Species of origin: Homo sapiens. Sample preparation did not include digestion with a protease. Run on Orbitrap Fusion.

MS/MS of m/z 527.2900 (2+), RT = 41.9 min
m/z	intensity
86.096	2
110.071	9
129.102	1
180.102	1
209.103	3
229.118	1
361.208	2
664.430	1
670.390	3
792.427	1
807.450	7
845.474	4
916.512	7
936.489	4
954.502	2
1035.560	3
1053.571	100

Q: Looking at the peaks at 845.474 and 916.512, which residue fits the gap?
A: The observed gap, 71.038, agrees with the residue mass of alanine (A), 71.037.

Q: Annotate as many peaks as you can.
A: 845.47 = y7 | 916.51 = y8 | 209.10 = b2 | 807.45 = b7 | 936.49 = b8 | 229.12 = y2-H2O | 1053.57 = precursor | 86.10 = imm L/I | 110.07 = imm H

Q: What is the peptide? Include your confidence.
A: HATRIIDEV
P(correct): 99%